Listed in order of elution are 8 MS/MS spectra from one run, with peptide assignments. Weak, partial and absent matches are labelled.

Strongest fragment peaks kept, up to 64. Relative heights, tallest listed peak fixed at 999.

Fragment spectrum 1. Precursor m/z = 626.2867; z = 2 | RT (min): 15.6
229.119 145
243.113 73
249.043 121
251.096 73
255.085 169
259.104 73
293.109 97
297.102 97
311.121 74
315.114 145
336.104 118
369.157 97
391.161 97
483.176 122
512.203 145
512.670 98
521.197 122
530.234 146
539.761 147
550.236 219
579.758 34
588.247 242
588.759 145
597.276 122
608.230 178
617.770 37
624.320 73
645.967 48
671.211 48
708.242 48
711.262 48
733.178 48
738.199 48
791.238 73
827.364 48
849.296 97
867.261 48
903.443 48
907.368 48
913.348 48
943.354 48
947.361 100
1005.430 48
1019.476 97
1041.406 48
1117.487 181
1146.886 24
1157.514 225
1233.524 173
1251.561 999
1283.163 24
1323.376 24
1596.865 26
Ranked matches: none found

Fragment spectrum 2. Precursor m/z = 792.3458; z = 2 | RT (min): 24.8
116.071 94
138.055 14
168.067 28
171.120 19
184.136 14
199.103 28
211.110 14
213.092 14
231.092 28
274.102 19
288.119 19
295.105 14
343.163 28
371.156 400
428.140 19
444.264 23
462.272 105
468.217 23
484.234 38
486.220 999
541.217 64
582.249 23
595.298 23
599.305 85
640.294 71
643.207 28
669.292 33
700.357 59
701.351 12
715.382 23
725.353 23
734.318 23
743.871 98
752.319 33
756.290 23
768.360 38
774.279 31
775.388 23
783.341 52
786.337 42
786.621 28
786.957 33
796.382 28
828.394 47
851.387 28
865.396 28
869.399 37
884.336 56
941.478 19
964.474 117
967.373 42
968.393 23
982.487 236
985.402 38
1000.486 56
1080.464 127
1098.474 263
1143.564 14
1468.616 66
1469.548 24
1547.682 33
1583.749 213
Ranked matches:
#1 VS[+79.9663]SSSDLQTIPTGDP, 0.30
#2 VSSS[+79.9663]SDLQTIPTGDP, 0.30
#3 VSS[+79.9663]SSDLQTIPTGDP, 0.25
#4 VSSSS[+79.9663]DLQTIPTGDP, 0.10
Positional isomers that this scan does not fully resolve.
Annotation under the best match:
116.071 94 y1
138.055 14 n/a
168.067 28 n/a
171.120 19 n/a
184.136 14 n/a
199.103 28 n/a
211.110 14 n/a
213.092 14 n/a
231.092 28 n/a
274.102 19 int(TGD)
288.119 19 y3
295.105 14 n/a
343.163 28 b4-H3PO4
371.156 400 y4-H2O
428.140 19 n/a
444.264 23 n/a
462.272 105 n/a
468.217 23 y5-H2O
484.234 38 n/a
486.220 999 y5
541.217 64 n/a
582.249 23 n/a
595.298 23 n/a
599.305 85 y6
640.294 71 n/a
643.207 28 b6
669.292 33 n/a
700.357 59 y7
701.351 12 n/a
715.382 23 n/a
725.353 23 n/a
734.318 23 n/a
743.871 98 n/a
752.319 33 n/a
756.290 23 b7
768.360 38 n/a
774.279 31 n/a
775.388 23 n/a
783.341 52 prec-H2O 2+
786.337 42 n/a
786.621 28 n/a
786.957 33 n/a
796.382 28 n/a
828.394 47 y8
851.387 28 n/a
865.396 28 n/a
869.399 37 n/a
884.336 56 b8
941.478 19 y9
964.474 117 n/a
967.373 42 b9-H2O
968.393 23 n/a
982.487 236 n/a
985.402 38 b9
1000.486 56 b10-H3PO4
1080.464 127 b10-H2O
1098.474 263 b10
1143.564 14 y11
1468.616 66 b14
1469.548 24 n/a
1547.682 33 n/a
1583.749 213 n/a

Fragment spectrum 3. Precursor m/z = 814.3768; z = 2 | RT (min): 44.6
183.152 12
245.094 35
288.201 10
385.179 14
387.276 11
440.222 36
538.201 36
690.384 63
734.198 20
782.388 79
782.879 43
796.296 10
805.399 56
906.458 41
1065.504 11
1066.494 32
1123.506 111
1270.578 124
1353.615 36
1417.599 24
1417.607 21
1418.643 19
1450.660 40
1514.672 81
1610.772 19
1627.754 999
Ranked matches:
#1 IT[+79.9663]QNMNRKC[+57.0215]NLR, 0.50
Annotation:
183.152 12 n/a
245.094 35 n/a
288.201 10 y2
385.179 14 n/a
387.276 11 n/a
440.222 36 n/a
538.201 36 n/a
690.384 63 y5
734.198 20 n/a
782.388 79 n/a
782.879 43 n/a
796.296 10 n/a
805.399 56 n/a
906.458 41 n/a
1065.504 11 n/a
1066.494 32 b8
1123.506 111 n/a
1270.578 124 n/a
1353.615 36 n/a
1417.599 24 n/a
1417.607 21 n/a
1418.643 19 n/a
1450.660 40 n/a
1514.672 81 y11
1610.772 19 n/a
1627.754 999 prec

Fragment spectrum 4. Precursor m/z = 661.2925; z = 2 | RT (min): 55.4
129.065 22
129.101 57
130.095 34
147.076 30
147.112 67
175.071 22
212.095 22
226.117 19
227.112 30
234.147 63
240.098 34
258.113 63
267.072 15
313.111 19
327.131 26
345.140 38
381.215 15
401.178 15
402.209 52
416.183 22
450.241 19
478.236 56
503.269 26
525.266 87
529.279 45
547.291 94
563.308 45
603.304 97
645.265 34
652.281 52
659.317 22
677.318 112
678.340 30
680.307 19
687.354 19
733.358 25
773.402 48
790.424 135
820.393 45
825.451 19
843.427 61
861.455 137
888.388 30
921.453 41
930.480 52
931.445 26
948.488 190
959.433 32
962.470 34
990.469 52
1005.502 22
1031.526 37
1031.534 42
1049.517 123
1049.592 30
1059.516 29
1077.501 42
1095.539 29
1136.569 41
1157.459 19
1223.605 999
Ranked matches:
#1 SSTSASRPS[+79.9663]FSK, 0.99
Modified residues: phosphorylation on S9 | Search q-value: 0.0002
Annotation:
129.065 22 n/a
129.101 57 y1-H2O
130.095 34 n/a
147.076 30 a2
147.112 67 y1
175.071 22 b2
212.095 22 n/a
226.117 19 n/a
227.112 30 n/a
234.147 63 y2
240.098 34 n/a
258.113 63 b3-H2O
267.072 15 n/a
313.111 19 n/a
327.131 26 n/a
345.140 38 b4-H2O
381.215 15 y3
401.178 15 n/a
402.209 52 int(SASR)
416.183 22 b5-H2O
450.241 19 y4-H3PO4
478.236 56 n/a
503.269 26 n/a
525.266 87 y10-H3PO4 2+
529.279 45 n/a
547.291 94 y5-H3PO4
563.308 45 n/a
603.304 97 n/a
645.265 34 y5
652.281 52 prec-H2O 2+
659.317 22 b7-H2O
677.318 112 b7
678.340 30 n/a
680.307 19 n/a
687.354 19 n/a
733.358 25 n/a
773.402 48 n/a
790.424 135 y7-H3PO4
820.393 45 n/a
825.451 19 n/a
843.427 61 n/a
861.455 137 y8-H3PO4
888.388 30 y7
921.453 41 n/a
930.480 52 n/a
931.445 26 n/a
948.488 190 y9-H3PO4
959.433 32 y8
962.470 34 n/a
990.469 52 b10-H3PO4
1005.502 22 n/a
1031.526 37 n/a
1031.534 42 n/a
1049.517 123 y10-H3PO4
1049.592 30 n/a
1059.516 29 n/a
1077.501 42 b11-H3PO4
1095.539 29 n/a
1136.569 41 y11-H3PO4
1157.459 19 b11-H2O
1223.605 999 n/a

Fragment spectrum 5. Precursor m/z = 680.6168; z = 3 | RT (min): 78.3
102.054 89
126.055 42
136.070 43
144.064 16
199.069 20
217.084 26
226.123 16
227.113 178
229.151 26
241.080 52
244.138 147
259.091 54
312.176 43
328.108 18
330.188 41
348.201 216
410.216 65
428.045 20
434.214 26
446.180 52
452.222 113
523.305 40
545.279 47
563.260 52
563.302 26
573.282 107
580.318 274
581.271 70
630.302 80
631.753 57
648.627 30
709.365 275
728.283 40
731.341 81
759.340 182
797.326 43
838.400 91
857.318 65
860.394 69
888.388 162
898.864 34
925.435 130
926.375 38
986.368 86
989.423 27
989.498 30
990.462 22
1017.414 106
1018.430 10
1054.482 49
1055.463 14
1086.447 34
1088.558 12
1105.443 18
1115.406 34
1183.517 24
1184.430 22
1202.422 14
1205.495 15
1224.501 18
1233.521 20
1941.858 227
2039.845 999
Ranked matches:
#1 SRPS[+79.9663]YGEEESEEGGYRK, 0.99
Modified residues: phosphorylation on S4 | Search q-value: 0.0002
Annotation:
102.054 89 imm E
126.055 42 n/a
136.070 43 n/a
144.064 16 n/a
199.069 20 n/a
217.084 26 int(ES)
226.123 16 n/a
227.113 178 b2-NH3
229.151 26 n/a
241.080 52 int(EE-H2O)
244.138 147 b2
259.091 54 int(EE)
312.176 43 n/a
328.108 18 n/a
330.188 41 n/a
348.201 216 n/a
410.216 65 b4-H3PO4
428.045 20 n/a
434.214 26 int(GGYR)
446.180 52 n/a
452.222 113 n/a
523.305 40 y4
545.279 47 n/a
563.260 52 n/a
563.302 26 y5-NH3
573.282 107 b5-H3PO4
580.318 274 y5
581.271 70 n/a
630.302 80 b6-H3PO4
631.753 57 n/a
648.627 30 n/a
709.365 275 y6
728.283 40 b6
731.341 81 n/a
759.340 182 b7-H3PO4
797.326 43 n/a
838.400 91 y7
857.318 65 b7
860.394 69 n/a
888.388 162 b8-H3PO4
898.864 34 y15 2+
925.435 130 y8
926.375 38 n/a
986.368 86 b8
989.423 27 n/a
989.498 30 n/a
990.462 22 n/a
1017.414 106 b9-H3PO4
1018.430 10 n/a
1054.482 49 y9
1055.463 14 n/a
1086.447 34 n/a
1088.558 12 n/a
1105.443 18 n/a
1115.406 34 b9
1183.517 24 y10
1184.430 22 b10-H2O
1202.422 14 b10
1205.495 15 n/a
1224.501 18 n/a
1233.521 20 b11-H3PO4
1941.858 227 n/a
2039.845 999 prec

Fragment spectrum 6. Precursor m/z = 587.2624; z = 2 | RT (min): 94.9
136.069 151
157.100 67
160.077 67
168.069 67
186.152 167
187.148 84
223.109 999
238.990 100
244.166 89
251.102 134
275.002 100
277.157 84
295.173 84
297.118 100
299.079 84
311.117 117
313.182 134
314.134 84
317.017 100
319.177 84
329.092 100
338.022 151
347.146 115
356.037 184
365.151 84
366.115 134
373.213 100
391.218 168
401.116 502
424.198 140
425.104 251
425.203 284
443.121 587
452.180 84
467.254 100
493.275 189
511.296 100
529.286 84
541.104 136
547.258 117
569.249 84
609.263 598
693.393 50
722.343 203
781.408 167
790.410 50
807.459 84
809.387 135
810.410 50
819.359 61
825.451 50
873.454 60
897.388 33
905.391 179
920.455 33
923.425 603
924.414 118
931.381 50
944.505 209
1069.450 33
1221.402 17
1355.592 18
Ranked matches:
#1 SYNSLPTS[+79.9663]PK, 0.95
Modified residues: phosphorylation on S8
Annotation:
136.069 151 n/a
157.100 67 n/a
160.077 67 n/a
168.069 67 n/a
186.152 167 n/a
187.148 84 n/a
223.109 999 a2
238.990 100 n/a
244.166 89 y2
251.102 134 b2
275.002 100 n/a
277.157 84 n/a
295.173 84 n/a
297.118 100 n/a
299.079 84 n/a
311.117 117 n/a
313.182 134 y3-H3PO4
314.134 84 n/a
317.017 100 n/a
319.177 84 n/a
329.092 100 n/a
338.022 151 n/a
347.146 115 n/a
356.037 184 n/a
365.151 84 b3
366.115 134 n/a
373.213 100 n/a
391.218 168 n/a
401.116 502 n/a
424.198 140 n/a
425.104 251 n/a
425.203 284 n/a
443.121 587 n/a
452.180 84 b4
467.254 100 n/a
493.275 189 n/a
511.296 100 y5-H3PO4
529.286 84 n/a
541.104 136 n/a
547.258 117 b5-H2O
569.249 84 n/a
609.263 598 y5
693.393 50 n/a
722.343 203 y6
781.408 167 n/a
790.410 50 n/a
807.459 84 n/a
809.387 135 y7
810.410 50 n/a
819.359 61 n/a
825.451 50 y8-H3PO4
873.454 60 n/a
897.388 33 n/a
905.391 179 n/a
920.455 33 n/a
923.425 603 y8
924.414 118 n/a
931.381 50 n/a
944.505 209 n/a
1069.450 33 y9-NH3
1221.402 17 n/a
1355.592 18 n/a

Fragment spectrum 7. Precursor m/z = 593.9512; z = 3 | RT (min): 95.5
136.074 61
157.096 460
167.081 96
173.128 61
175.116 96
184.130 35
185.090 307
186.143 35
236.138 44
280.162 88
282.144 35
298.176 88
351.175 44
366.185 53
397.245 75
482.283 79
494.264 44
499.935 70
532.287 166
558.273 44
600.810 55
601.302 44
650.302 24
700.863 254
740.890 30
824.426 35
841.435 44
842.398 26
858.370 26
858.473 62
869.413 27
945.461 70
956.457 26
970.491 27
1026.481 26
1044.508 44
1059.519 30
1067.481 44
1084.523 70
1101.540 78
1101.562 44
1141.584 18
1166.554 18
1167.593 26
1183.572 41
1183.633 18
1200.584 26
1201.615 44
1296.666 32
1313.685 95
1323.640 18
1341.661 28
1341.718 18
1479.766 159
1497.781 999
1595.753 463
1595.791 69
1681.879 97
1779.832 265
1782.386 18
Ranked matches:
#1 SPPSIVNESSGQVS[+79.9663]RR, 0.45
#2 SPPSIVNESS[+79.9663]GQVSRR, 0.30
#3 SPPSIVNES[+79.9663]SGQVSRR, 0.25
Positional isomers that this scan does not fully resolve.
Annotation under the best match:
136.074 61 n/a
157.096 460 a2
167.081 96 b2-H2O
173.128 61 n/a
175.116 96 y1
184.130 35 n/a
185.090 307 b2
186.143 35 n/a
236.138 44 n/a
280.162 88 n/a
282.144 35 b3
298.176 88 int(PSI)
351.175 44 n/a
366.185 53 n/a
397.245 75 int(PSIV)
482.283 79 n/a
494.264 44 n/a
499.935 70 n/a
532.287 166 n/a
558.273 44 n/a
600.810 55 y11-H3PO4 2+
601.302 44 n/a
650.302 24 n/a
700.863 254 y13-H3PO4 2+
740.890 30 n/a
824.426 35 b8
841.435 44 n/a
842.398 26 n/a
858.370 26 n/a
858.473 62 n/a
869.413 27 y7
945.461 70 n/a
956.457 26 n/a
970.491 27 n/a
1026.481 26 n/a
1044.508 44 n/a
1059.519 30 n/a
1067.481 44 y9-H2O
1084.523 70 n/a
1101.540 78 y10-H3PO4
1101.562 44 n/a
1141.584 18 n/a
1166.554 18 b12-NH3
1167.593 26 n/a
1183.572 41 b12
1183.633 18 n/a
1200.584 26 y11-H3PO4
1201.615 44 n/a
1296.666 32 n/a
1313.685 95 y12-H3PO4
1323.640 18 n/a
1341.661 28 n/a
1341.718 18 n/a
1479.766 159 n/a
1497.781 999 y14-H3PO4
1595.753 463 y14
1595.791 69 n/a
1681.879 97 n/a
1779.832 265 prec
1782.386 18 n/a

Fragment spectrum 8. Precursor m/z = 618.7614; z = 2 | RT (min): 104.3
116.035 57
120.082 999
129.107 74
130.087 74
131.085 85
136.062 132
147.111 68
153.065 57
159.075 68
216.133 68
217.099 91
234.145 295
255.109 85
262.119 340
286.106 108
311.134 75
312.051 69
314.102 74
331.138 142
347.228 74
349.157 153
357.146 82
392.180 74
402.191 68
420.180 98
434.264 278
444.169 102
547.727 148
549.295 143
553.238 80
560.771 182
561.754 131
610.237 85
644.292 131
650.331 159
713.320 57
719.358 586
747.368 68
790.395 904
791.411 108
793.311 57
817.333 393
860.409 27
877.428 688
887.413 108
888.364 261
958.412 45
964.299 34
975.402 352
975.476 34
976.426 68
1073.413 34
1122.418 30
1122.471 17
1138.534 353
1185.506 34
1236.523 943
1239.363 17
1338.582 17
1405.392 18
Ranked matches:
#1 GGFSAS[+79.9663]TDSLSK, 0.95
Modified residues: phosphorylation on S6 | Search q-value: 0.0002
Annotation:
116.035 57 n/a
120.082 999 imm F
129.107 74 n/a
130.087 74 y1-NH3
131.085 85 n/a
136.062 132 n/a
147.111 68 y1
153.065 57 n/a
159.075 68 int(SA)
216.133 68 y2-H2O
217.099 91 n/a
234.145 295 y2
255.109 85 n/a
262.119 340 b3
286.106 108 n/a
311.134 75 n/a
312.051 69 n/a
314.102 74 n/a
331.138 142 b4-H2O
347.228 74 y3
349.157 153 b4
357.146 82 n/a
392.180 74 n/a
402.191 68 n/a
420.180 98 b5
434.264 278 y4
444.169 102 n/a
547.727 148 n/a
549.295 143 y5
553.238 80 n/a
560.771 182 n/a
561.754 131 n/a
610.237 85 prec-NH3 2+
644.292 131 n/a
650.331 159 y6
713.320 57 n/a
719.358 586 y7-H3PO4
747.368 68 n/a
790.395 904 y8-H3PO4
791.411 108 n/a
793.311 57 n/a
817.333 393 y7
860.409 27 n/a
877.428 688 y9-H3PO4
887.413 108 n/a
888.364 261 y8
958.412 45 n/a
964.299 34 n/a
975.402 352 y9
975.476 34 n/a
976.426 68 n/a
1073.413 34 n/a
1122.418 30 n/a
1122.471 17 y10
1138.534 353 n/a
1185.506 34 n/a
1236.523 943 n/a
1239.363 17 n/a
1338.582 17 n/a
1405.392 18 n/a

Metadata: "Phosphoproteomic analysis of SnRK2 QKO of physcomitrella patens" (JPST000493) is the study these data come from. Sample conditions: organism: Physcomitrella patens. The digestion used trypsin. Source instrument: TripleTOF 5600.